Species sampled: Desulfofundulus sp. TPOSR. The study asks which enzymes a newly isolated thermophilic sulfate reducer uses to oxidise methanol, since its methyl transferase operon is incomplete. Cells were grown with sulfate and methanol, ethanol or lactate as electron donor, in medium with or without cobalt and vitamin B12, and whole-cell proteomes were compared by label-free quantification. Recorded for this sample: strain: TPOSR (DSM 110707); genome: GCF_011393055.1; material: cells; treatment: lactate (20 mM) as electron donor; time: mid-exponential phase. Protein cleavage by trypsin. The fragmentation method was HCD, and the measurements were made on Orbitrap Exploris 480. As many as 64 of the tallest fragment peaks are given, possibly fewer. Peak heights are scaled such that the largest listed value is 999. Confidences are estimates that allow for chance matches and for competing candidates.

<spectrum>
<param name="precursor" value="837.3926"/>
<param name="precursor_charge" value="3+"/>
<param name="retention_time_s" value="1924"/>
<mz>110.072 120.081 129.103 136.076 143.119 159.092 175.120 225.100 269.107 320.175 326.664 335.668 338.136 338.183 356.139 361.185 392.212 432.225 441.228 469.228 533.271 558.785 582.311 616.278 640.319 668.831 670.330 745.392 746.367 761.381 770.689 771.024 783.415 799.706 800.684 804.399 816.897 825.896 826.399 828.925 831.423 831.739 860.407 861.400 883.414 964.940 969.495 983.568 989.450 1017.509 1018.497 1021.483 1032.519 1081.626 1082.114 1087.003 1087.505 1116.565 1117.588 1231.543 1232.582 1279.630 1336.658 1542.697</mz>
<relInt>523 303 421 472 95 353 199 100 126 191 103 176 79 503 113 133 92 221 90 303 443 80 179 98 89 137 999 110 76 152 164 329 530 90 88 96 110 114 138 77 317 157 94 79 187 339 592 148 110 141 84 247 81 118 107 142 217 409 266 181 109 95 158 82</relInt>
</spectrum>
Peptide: ISHMLYDEGQGYFWIHTAGER
Reliability: 0.99
Molecular formula: C114H160N30O33S
Calculated monoisotopic mass: 2509.1485 Da
Error: +3.0 ppm
Explained intensity: 79%
Source protein: Methyl-accepting chemotaxis sensory transducer with Cache sensor (SAMN02745219_02457, A0A1M6IZA0)
Explained peaks: imm(H) = 110.072, imm(F) = 120.081, imm(Y) = 136.076, imm(W) = 159.092, y1 = 175.120, internal SH = 225.100, internal HM = 269.107, b3-H2O = 320.175, y6-H2O++ = 326.664, y6++ = 335.668, b3 = 338.183, internal SHM = 356.139, y3 = 361.185, y7++ = 392.212, y4 = 432.225, a4 = 441.228, b4 = 469.228, y5 = 533.271, y9++ = 558.785, b5 = 582.311, b11++ = 616.278, y10++ = 640.319, y11++ = 668.831, y6 = 670.330, y13++ = 761.381, y19+++ = 770.689, y19+++ isotope = 771.024, y7 = 783.415, y20+++ = 799.706, y14-H2O++ = 816.897, y14++ = 825.896, y14++ isotope = 826.399, b7 = 860.407, y15++ = 883.414, y16++ = 964.940, y8 = 969.495, b8 = 989.450, y17++ = 1021.483, y18++ = 1087.003, y18++ isotope = 1087.505, y9 = 1116.565, b11 = 1231.543, y10 = 1279.630, y11 = 1336.658